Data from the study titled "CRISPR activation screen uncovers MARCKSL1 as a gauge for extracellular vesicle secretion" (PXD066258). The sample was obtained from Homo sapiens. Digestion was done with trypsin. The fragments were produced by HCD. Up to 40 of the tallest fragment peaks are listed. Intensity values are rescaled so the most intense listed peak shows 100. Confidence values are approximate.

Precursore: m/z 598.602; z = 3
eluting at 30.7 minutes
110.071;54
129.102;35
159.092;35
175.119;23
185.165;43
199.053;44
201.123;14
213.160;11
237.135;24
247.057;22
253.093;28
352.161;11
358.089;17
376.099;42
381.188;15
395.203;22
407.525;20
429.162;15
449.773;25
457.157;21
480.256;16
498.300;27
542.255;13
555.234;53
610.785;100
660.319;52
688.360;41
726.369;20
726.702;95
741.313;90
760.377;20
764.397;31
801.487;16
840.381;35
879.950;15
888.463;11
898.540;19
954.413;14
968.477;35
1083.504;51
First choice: C(pyrocam)MTVVHDKVWC(cam)GYR
Match confidence: 70%
Measured neutral mass: 1792.784 Da
Fragment ions:
175.119: y1
395.203: y3
555.234: y4
741.313: y5
840.381: y6
968.477: y7
1083.504: y8
542.255: y8^2
610.785: y9^2
660.319: y10^2
760.377: y12^2
376.099: b3
954.413: b8
358.089: b3-H2O
457.157: b4-H2O
247.057: a2
201.123: int TV
237.135: int VH
253.093: int HD
352.161: int VHD
381.188: int HDK
480.256: int VHDK
110.071: immonium H
159.092: immonium W